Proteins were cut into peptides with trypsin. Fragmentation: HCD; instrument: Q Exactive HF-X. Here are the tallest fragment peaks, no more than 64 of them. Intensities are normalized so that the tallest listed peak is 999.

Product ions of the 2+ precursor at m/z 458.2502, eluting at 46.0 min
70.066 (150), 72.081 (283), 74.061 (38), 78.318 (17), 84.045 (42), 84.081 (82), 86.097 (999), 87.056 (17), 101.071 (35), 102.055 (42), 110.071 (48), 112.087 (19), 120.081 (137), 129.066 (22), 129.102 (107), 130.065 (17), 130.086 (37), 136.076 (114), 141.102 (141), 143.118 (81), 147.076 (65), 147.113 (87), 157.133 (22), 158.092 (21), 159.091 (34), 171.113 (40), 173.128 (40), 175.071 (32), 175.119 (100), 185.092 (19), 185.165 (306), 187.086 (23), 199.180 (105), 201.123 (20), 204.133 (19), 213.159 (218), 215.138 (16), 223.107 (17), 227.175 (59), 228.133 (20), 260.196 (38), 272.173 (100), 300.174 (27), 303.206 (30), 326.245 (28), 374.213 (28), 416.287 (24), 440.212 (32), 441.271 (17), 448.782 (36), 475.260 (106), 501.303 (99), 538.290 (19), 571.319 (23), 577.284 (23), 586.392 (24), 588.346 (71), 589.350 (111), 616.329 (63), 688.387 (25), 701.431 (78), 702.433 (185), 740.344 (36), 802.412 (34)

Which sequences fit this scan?
- LWDPTVGK [very high]

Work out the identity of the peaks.
y(1) = 147.113, y(2) = 204.133, y(3) = 303.206, y(5) = 501.303, y(6) = 616.329, y(7) = 802.412, b(2) = 300.174, y(1)-H2O = 129.102, y(1)-NH3 = 130.086, a(2) = 272.173, immonium P = 70.066, immonium V = 72.081, immonium T = 74.061, immonium K-NH3 = 84.081, immonium L/I = 86.097, immonium W = 159.091

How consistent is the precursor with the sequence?
m/z (calc) = 458.2504; error = -0.3 ppm.